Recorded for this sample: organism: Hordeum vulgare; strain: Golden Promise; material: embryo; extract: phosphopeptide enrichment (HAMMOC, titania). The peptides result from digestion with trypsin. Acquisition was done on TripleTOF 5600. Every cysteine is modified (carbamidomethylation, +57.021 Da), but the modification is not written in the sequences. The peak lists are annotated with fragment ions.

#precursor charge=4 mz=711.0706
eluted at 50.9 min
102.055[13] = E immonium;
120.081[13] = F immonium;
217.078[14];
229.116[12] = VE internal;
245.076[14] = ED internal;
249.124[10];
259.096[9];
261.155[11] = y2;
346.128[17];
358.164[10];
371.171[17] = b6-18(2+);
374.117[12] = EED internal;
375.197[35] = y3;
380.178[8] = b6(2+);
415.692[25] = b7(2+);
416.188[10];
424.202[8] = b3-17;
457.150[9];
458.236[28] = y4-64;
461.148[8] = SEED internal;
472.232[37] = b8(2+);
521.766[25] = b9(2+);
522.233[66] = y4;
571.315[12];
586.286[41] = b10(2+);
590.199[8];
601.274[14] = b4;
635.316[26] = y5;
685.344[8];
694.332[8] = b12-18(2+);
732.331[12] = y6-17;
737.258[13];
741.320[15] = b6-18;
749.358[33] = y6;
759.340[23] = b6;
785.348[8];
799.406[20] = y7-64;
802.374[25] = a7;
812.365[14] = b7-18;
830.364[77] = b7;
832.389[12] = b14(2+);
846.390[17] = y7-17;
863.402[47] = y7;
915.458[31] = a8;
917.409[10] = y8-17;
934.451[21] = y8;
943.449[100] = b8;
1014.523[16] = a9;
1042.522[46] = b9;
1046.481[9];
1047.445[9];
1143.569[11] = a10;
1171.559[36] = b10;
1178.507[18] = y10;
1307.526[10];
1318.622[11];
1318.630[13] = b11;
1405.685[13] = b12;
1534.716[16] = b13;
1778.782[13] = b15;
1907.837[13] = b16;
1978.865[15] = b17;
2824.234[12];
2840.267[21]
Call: RHFCGTALVEFSEEDEANNIM(+15.99)NNK
Confidence in the match: firm, 99%
PTMs: oxidation on M21; Elemental formula: C118H181N35O43S2; Matched intensity: 85%; Backbone bonds with an ion: 18 of 23; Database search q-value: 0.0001; Precursor neutral mass: 2840.253 Da; Order not fixed by the main ion series: R1-C4, G5-T6, N23-K24